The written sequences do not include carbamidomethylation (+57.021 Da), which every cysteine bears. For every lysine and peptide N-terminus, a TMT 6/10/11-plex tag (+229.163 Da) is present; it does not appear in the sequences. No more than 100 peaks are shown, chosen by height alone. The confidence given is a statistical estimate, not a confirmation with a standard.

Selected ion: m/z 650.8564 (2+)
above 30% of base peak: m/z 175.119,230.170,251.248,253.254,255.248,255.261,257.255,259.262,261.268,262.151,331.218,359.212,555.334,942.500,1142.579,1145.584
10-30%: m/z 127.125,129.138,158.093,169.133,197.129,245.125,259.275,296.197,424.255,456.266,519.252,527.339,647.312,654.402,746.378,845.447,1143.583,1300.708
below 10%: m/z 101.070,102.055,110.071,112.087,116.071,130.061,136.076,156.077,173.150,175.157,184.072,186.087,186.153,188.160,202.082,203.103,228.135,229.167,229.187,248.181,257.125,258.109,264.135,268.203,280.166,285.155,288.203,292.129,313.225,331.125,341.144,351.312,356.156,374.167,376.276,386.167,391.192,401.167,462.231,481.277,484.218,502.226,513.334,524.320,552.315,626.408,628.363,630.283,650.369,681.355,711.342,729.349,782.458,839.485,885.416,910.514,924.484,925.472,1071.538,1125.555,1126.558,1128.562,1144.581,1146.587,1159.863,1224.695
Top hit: EPVVQGAESR
Confidence in the match: high
Alternatives: n/a
PTMs: only the fixed ones
Molecular formula: C52[13C]4H94N15[15N]O19
Monoisotopic mass: 1299.6986 Da
Precursor mass error: -0.2 ppm
Backbone bonds with an ion: 9 of 9
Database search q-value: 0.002
Measured neutral mass: 1299.698 Da
Stretches of unproven order: none
Annotation: 101.070 imm(Q); 102.055 imm(E); 112.087 imm(R-NH3); 127.125 tag reporter; 129.138 tag reporter; 158.093 y1-NH3+; 175.119 y1+; 230.170 whole tag; 245.125 y2-NH3+; 257.125 internal QGA; 258.109 internal GAE; 262.151 y2+; 285.155 internal VQG; 296.197 internal PVV; 331.218 a1+; 359.212 b1+; 374.167 y3-NH3+; 386.167 internal QGAE; 391.192 y3+; 424.255 internal PVVQ; 456.266 b2+; 462.231 y4+; 481.277 internal PVVQG; 502.226 y5-NH3+; 519.252 y5+; 527.339 a3+; 552.315 internal PVVQGA; 555.334 b3+; 626.408 a4+; 630.283 y6-NH3+; 647.312 y6+; 654.402 b4+; 729.349 y7-NH3+; 746.378 y7+; 782.458 b5+; 839.485 b6+; 845.447 y8+; 910.514 b7+; 924.484 y9-H2O+; 925.472 y9-NH3+; 942.500 y9+; 1300.708 p+

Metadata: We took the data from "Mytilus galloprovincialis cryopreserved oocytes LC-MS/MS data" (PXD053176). The sample derives from Mytilus galloprovincialis. Recorded for this sample: material: oocytes; multiplexed conditions: seawater control, DMSO 1.5 M, ethylene glycol 1.5 M, each cryoprotectant with flash freezing or monitored slow freezing; fraction: 1. Protease: trypsin. The spectra were recorded on LTQ Orbitrap Elite.